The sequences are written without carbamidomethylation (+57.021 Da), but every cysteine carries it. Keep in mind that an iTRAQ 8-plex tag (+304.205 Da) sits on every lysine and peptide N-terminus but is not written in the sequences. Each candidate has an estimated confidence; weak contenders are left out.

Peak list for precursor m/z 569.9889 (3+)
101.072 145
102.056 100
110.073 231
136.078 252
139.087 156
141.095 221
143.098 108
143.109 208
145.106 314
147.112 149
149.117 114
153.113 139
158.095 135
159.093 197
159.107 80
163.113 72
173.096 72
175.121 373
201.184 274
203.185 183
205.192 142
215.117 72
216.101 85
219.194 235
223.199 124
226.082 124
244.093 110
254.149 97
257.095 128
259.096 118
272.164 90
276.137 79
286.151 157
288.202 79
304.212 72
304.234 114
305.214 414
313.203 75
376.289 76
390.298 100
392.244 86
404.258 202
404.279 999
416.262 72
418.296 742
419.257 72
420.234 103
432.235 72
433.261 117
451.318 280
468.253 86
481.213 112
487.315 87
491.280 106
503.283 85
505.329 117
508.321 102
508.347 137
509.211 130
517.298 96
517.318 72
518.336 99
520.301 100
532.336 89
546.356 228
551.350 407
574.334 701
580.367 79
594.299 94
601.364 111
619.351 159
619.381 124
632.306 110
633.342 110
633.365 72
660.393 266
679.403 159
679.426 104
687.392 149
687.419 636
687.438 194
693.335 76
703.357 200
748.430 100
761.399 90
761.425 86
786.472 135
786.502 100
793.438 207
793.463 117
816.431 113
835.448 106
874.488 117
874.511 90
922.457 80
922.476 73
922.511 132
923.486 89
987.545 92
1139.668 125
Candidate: VFQNEVLGTLQR
Est. probability: 0.90
Other possibilities: nothing close
Modifications: only the fixed ones
Matched intensity: 31%
Backbone bonds with an ion: 10 of 11
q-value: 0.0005
From protein: Translation initiation factor eIF2B subunit epsilon (EIF2B5, A0ABI7ZZH3)
Location: 552-563
Observed mass: 1706.945 Da
Order taken from the database: L10-Q11
Peak identities: 101.072 (Imm-Q) | 102.056 (Imm-E) | 158.095 (y1-NH3) | 175.121 (y1) | 272.164 (int. LGT) | 286.151 (y2-NH3) | 305.214 (cleaved tag) | 376.289 (a1) | 404.279 (b1) | 416.262 (y3) | 517.318 (y4) | 551.350 (b2) | 574.334 (y5) | 679.403 (b3) | 687.419 (y6) | 786.472 (y7) | 793.463 (b4) | 922.511 (b5)

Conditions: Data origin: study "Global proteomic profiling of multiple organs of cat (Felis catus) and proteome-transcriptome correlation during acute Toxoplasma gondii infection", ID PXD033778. Species of origin: Felis catus. Cats were orally infected with Toxoplasma gondii PRU cysts or given PBS, and six organs were harvested on day 7 post-infection. iTRAQ 8-plex proteomics compared infected and control cats in each organ. Protease: trypsin. Analysis was carried out on TripleTOF 5600.